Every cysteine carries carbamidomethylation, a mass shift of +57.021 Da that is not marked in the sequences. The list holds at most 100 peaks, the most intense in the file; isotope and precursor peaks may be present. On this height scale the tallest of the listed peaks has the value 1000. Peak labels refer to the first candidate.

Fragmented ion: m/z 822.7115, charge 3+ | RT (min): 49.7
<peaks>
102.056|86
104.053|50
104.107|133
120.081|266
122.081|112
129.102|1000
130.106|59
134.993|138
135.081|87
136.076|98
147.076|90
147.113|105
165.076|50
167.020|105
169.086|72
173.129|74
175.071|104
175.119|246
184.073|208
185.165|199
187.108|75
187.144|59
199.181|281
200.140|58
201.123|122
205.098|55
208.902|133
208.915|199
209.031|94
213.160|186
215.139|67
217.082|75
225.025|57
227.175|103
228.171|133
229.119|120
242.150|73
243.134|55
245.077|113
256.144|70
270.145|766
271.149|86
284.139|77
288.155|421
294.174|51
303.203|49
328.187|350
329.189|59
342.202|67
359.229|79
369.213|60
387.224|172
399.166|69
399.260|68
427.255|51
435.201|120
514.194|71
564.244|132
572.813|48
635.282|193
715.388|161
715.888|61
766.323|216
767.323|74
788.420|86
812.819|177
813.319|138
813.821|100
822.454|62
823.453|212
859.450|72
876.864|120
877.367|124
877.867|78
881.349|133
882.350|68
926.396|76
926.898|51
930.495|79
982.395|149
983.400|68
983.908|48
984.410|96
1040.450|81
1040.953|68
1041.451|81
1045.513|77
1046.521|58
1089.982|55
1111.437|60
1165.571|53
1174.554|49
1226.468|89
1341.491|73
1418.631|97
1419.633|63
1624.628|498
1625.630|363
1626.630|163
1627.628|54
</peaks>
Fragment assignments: y1 +R at 175.119 | y3 +ME at 435.201 | y4 +E at 564.244 | y5 +A at 635.282 | y6 +M at 766.323 | y7 +D at 881.349 | y8 +T at 982.395 | y9 +E at 1111.437 | y10 +D at 1226.468 | y11 +D at 1341.491 | y13 +PW at 1624.628 | y13++ at 812.819 | y14++ +K at 876.864 | y15++ +V at 926.396 | y17++ +LD at 1040.450 | y18++ +V at 1089.982 | b2 +SS at 175.071 | b3 +I at 288.155 | b4 +V at 387.224 | b3-H2O at 270.145 | b4-H2O at 369.213 | a2 at 147.076 | a4 at 359.229 | internal-VLD at 328.187 | internal-PWD at 399.166 | internal-VLDV at 427.255 | internal-PWDD at 514.194 | immonium E at 102.056 | immonium M at 104.053 | b3-H2O iso1 at 271.149 | internal-VLD iso1 at 329.189 | y6 iso1 at 767.323 | y13++ iso1 at 813.319 | y13++ iso2 at 813.821 | y14++ iso1 at 877.367 | y14++ iso2 at 877.867 | y7 iso1 at 882.350 | y15++ iso1 at 926.898 | y8 iso1 at 983.400 | y17++ iso1 at 1040.953 | y17++ iso2 at 1041.451 | y13 iso1 at 1625.630 | y13 iso2 at 1626.630 | y13 iso3 at 1627.628
Assignment: SSIVLDVKPWDDETDMAEMER
Probability: 99%
Other possibilities: none in contention
Molecular formula: C104H164N26O39S2
Precursor error: +1.5 ppm
Explained intensity: 50%
Order not shown by the fragments: L5-D6, P9-W10, M19-E20

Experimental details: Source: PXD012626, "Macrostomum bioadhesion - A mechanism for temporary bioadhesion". The sample originates from Macrostomum lignano. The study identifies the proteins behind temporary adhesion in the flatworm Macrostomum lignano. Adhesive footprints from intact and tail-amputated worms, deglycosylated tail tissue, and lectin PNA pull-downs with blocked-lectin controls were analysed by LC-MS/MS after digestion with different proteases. Sample conditions: strain: DV1. Protein digestion was performed with trypsin. MS instrument: Q Exactive | fragmentation: HCD.